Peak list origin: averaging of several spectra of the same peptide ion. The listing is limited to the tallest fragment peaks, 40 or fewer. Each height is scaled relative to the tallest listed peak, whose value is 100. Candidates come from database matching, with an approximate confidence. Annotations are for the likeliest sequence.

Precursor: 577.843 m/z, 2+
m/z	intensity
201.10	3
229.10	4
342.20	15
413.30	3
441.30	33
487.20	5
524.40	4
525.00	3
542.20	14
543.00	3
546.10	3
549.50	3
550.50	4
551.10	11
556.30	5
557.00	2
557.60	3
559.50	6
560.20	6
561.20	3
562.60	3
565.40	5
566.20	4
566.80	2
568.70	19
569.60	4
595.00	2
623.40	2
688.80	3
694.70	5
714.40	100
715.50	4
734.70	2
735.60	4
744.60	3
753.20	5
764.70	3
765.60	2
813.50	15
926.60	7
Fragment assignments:
y(6) 714.40
y(7) +V 813.50
y(8) +L 926.60
b(2) +DL 229.10
b(3) +L 342.20
b(4) +V 441.30
y(4)-NH3 487.20
a(2) 201.10
a(4) 413.30
a(6) 623.40
precursor-H2O^2+ 568.70
y(6) isotope 715.50
Peptide candidates:
#1 DLLVPIITDR (0.90)
Formula: C52H91N13O16 | Calculated monoisotopic mass: 1153.6707 Da | Intensity explained: 64% | Bonds covered: 3 of 9 | Organism: Schizosaccharomyces pombe

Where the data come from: The analysed material came from Schizosaccharomyces pombe. Spectra were acquired by CID fragmentation. Fragments were measured at unit resolution, so match them within 0.5 m/z.